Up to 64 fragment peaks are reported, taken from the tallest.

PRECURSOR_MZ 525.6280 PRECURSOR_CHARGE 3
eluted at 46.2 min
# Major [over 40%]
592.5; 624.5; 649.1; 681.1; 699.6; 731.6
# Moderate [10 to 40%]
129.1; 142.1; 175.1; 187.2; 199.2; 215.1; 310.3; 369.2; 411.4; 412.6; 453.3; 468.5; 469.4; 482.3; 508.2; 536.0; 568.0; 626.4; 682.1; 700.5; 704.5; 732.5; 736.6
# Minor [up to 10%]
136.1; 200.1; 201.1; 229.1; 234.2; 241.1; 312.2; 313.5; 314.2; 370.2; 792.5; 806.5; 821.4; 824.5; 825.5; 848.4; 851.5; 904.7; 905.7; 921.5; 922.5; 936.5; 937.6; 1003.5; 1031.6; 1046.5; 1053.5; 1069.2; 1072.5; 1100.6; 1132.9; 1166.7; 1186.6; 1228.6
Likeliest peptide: LTILNDRGVGM(ox)LTR
Estimated confidence: near certain
Precursor mass error: +0.7 ppm; Explained intensity: 36%; Backbone bonds with an ion: 7 of 13; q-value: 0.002; Species: Homo sapiens; Precursor neutral mass: 1573.862 Da; Order not fixed by the main ion series: N5-D6, R7-M11, L12-T13
Peaks accounted for:
175.1  y1
187.2  a2
215.1  b2
310.3  b3-H2O
453.3  y8++
568.0  y10++
624.5  y11++
681.1  y12++
731.6  y13++
1186.6  b11

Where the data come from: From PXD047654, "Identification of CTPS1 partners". Source organism: Homo sapiens. The study asks which proteins associate with the CTP synthetase CTPS1. GFP-tagged CTPS1 or GFP alone was stably expressed in CTPS1-knockout HEK293T cells and pulled down with anti-GFP beads for interactor identification by LC-MS/MS, with four independent samples per bait. Conditions of this sample: strain: HEK293T; material: cells; extract: GFP-Trap immunoprecipitate, on-bead tryptic digest. Digestion: trypsin. Instrument and fragmentation method: Orbitrap Fusion, HCD. Low-resolution MS/MS; allow 0.5 m/z on fragment masses.